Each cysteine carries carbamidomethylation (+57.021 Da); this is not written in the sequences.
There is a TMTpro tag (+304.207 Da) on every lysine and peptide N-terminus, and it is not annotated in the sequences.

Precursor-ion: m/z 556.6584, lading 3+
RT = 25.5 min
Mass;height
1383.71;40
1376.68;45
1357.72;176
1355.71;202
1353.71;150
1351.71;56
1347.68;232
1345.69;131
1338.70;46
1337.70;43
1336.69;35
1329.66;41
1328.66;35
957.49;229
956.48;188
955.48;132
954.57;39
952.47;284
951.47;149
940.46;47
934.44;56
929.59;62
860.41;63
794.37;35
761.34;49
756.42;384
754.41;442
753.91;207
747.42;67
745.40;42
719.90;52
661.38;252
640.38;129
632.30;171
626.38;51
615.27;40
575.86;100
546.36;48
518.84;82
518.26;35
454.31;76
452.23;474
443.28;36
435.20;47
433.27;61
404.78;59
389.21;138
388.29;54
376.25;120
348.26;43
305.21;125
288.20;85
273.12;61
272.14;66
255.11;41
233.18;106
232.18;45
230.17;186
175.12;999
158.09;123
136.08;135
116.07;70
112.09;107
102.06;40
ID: AKVENEVDR
Match confidence: very strong
Modified residues: only the fixed ones
Elemental formula: C59[13C]14H124N16[15N]4O23
Monoisotopic mass: 1666.9499 Da
Intensity explained: 34%
Cleavages seen: 7 of 8
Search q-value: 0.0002
Measured neutral mass: 1666.953 Da
Order not shown by the fragments: V7-D8
Identified fragments: 102.06 is immonium E, 112.09 is immonium R-NH3, 158.09 is y1-NH3, 175.12 is y1, 272.14 is y2-H2O, 273.12 is y2-NH3, 305.21 is tag ion, 348.26 is a1, 376.25 is b1, 389.21 is y3, 404.78 is b2^2, 454.31 is b3^2, 518.26 is y4, 518.84 is b4^2, 575.86 is b5^2, 615.27 is y5-NH3, 632.30 is y5, 640.38 is b6^2, 747.42 is b8^2, 761.34 is y6, 860.41 is y7

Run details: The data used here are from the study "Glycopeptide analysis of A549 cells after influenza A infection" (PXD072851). Experimental condition: organism: Homo sapiens; influenza A virus; strain: A549; material: cells; fraction: F13. Enzyme used for proteolysis: trypsin. Fragmentation type: HCD.